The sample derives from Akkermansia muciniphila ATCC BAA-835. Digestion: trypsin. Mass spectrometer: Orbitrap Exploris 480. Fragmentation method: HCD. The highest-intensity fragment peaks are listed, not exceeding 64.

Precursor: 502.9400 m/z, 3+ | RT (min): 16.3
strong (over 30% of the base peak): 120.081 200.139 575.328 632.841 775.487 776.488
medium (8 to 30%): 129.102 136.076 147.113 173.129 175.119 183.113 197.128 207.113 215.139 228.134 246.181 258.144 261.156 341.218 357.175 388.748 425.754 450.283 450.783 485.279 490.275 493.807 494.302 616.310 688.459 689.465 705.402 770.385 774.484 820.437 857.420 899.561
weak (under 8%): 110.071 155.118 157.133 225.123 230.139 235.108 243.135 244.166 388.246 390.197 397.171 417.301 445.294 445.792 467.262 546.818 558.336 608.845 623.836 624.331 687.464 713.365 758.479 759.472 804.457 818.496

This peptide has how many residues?
Peptide length = 13 residues.

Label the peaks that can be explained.
- y1 +R, 175.119
- y7²⁺, 425.754
- y8²⁺ +E, 490.275
- y9²⁺ +L, 546.818
- y10²⁺ +G, 575.328
- y11²⁺ +D, 632.841
- b2 +EI, 243.135
- y11-H2O²⁺, 623.836
- y11-NH3²⁺, 624.331
- b2-H2O, 225.123
- b4-H2O, 397.171
- a2, 215.139
- imm H, 110.071

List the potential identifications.
1. EIDGLEIHRTPAR (prob. 0.99)

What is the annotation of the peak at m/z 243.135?
Peak m/z 243.135 -> b2: the first 2 residues (EI), charge 1+.